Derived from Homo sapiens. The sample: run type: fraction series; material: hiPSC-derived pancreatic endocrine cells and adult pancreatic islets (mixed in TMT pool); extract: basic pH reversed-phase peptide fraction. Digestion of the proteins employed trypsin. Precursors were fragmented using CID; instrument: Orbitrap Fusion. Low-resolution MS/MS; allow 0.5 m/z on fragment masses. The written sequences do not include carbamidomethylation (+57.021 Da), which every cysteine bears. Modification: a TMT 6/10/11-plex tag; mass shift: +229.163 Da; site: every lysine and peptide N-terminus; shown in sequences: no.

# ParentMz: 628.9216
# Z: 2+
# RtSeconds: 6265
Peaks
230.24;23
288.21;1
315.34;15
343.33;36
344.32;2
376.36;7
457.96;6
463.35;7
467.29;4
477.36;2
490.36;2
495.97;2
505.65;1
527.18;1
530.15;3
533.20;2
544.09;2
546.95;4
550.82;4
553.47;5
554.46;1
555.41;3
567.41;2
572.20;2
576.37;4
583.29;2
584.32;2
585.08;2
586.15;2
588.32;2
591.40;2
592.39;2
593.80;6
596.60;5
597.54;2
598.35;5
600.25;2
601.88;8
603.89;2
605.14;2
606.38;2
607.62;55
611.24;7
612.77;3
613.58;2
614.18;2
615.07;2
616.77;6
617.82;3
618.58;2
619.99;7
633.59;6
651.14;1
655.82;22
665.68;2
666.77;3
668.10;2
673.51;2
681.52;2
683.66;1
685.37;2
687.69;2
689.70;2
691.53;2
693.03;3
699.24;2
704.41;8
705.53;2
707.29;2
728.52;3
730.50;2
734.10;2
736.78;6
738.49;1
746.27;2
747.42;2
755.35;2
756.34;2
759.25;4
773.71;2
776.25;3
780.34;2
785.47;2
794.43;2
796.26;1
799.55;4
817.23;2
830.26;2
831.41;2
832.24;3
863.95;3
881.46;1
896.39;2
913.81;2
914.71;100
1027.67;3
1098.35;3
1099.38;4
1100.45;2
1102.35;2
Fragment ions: 376.36 y1 +K, 463.35 y2 +S, 576.37 y3 +L, 914.71 y7, 343.33 b1 +I, 553.47 b3 +PL, 799.55 y6-H2O, 315.34 a1, 554.46 b3 13C
Proposed peptide: IPLAGLSK, high
Mods: only the fixed ones; Monoisotopic mass: 1255.8270 Da; Mass error: +1.3 ppm; Matched intensity: 34%; Bonds covered: 5 of 7; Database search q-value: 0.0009; From protein: Rap1 GTPase-activating protein 2 (RAP1GAP2, Q684P5); Protein positions: 209-216; Neutral mass: 1255.829 Da